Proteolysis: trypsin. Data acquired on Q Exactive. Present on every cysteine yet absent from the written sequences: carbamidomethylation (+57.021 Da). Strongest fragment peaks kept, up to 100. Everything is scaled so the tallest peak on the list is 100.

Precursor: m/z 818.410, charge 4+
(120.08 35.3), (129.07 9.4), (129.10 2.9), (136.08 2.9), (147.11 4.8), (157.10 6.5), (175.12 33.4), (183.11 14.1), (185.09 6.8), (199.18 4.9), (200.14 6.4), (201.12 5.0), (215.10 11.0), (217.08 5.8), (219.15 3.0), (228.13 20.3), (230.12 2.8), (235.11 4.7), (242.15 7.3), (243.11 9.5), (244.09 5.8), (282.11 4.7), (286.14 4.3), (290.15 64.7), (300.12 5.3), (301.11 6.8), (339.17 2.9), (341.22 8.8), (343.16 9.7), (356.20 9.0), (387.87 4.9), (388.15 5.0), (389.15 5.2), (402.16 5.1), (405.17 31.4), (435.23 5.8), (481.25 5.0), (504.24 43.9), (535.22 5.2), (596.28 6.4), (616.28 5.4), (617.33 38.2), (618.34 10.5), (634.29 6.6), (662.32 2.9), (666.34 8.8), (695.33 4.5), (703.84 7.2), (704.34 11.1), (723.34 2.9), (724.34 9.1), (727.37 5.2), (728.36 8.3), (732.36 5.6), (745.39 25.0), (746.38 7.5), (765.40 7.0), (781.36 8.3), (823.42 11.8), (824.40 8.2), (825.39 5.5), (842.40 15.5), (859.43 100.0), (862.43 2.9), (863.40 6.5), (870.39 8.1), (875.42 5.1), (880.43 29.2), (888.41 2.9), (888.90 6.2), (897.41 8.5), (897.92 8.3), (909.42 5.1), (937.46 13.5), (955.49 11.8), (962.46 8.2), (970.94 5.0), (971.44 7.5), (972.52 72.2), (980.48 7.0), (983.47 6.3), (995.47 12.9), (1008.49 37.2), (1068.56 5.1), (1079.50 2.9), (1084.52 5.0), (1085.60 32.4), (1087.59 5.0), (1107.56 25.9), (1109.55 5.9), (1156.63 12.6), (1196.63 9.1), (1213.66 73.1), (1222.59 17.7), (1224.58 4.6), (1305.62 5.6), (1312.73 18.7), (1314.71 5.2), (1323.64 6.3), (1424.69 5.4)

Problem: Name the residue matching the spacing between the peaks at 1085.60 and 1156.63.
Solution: Difference 71.03, in line with alanine (A) (residue mass 71.04).

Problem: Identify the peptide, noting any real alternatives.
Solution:
1. GAVDPFHVNAVDTTGAGDSFVGALLNQIVDDR [high, 99%]

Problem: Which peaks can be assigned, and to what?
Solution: 175.12 -> y1; 290.15 -> y2; 405.17 -> y3; 504.24 -> y4; 617.33 -> y5; 745.39 -> y6; 859.43 -> y7; 972.52 -> y8; 1085.60 -> y9; 1156.63 -> y10; 1213.66 -> y11; 1312.73 -> y12; 129.07 -> b2; 228.13 -> b3; 343.16 -> b4; 724.34 -> b7; 823.42 -> b8; 937.46 -> b9; 1008.49 -> b10; 1107.56 -> b11; 1222.59 -> b12; 1323.64 -> b13; 662.32 -> b13 2+; 1424.69 -> b14; 388.15 -> y3-NH3; 728.36 -> y6-NH3; 842.40 -> y7-NH3; 955.49 -> y8-NH3; 1196.63 -> y11-NH3; 1305.62 -> b13-H2O; 703.84 -> b14-H2O 2+; 704.34 -> b14-NH3 2+; 732.36 -> b15-H2O 2+; 897.41 -> b19-H2O 2+; 970.94 -> b20-H2O 2+; 971.44 -> b20-NH3 2+; 1084.52 -> b23-H2O 2+; 200.14 -> a3; 129.10 -> internal VG-CO; 157.10 -> internal VG; 215.10 -> internal VD; 217.08 -> internal DT; 230.12 -> internal TGA; 235.11 -> internal SF; 242.15 -> internal QI; 243.11 -> internal NQ; 244.09 -> internal AGD; 286.14 -> internal AVD; 301.11 -> internal GAGD; 341.22 -> internal LLN; 666.34 -> internal PFHVNA; 120.08 -> immonium F